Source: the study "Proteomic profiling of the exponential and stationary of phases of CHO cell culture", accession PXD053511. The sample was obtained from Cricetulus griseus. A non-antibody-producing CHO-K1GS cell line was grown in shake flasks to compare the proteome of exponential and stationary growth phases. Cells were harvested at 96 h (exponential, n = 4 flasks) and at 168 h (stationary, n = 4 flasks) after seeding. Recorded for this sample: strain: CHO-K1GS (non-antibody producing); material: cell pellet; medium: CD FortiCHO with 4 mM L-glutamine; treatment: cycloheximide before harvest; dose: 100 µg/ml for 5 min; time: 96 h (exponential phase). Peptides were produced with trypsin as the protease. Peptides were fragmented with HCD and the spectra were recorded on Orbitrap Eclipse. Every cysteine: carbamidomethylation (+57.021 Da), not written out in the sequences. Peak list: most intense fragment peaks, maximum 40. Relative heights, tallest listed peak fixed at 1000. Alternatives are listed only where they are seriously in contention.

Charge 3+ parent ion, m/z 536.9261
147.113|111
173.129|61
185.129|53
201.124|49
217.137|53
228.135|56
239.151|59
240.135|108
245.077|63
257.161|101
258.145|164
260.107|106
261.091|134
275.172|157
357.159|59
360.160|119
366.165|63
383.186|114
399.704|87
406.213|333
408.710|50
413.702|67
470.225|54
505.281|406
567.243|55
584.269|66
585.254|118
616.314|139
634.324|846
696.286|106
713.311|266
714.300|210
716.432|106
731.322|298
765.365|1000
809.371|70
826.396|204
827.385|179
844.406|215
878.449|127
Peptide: QKTEDELMEVMQK
Conf.: 0.99
Close rivals: none
Modifications: none
Explained intensity: 89%
Cleavages seen: 8 of 12
Protein: Carboxylic ester hydrolase (LOC100769145, A0A8C2MA83)
Observed mass: 1607.756 Da
Stretches of unproven order: Q1-K2, T3-E6
Explained peaks:
- 147.11: y1
- 275.17: y2
- 406.21: y3
- 505.28: y4
- 634.32: y5
- 765.37: y6
- 383.19: y6++
- 878.45: y7
- 257.16: b2
- 731.32: b6
- 366.17: b6++
- 844.41: b7
- 258.15: y2-NH3
- 616.31: y5-H2O
- 239.15: b2-H2O
- 240.14: b2-NH3
- 470.23: b4-NH3
- 584.27: b5-H2O
- 585.25: b5-NH3
- 713.31: b6-H2O
- 714.30: b6-NH3
- 357.16: b6-H2O++
- 826.40: b7-H2O
- 827.39: b7-NH3
- 413.70: b7-H2O++
- 245.08: ED internal
- 260.11: MQ internal
- 261.09: ME internal
- 360.16: MEV internal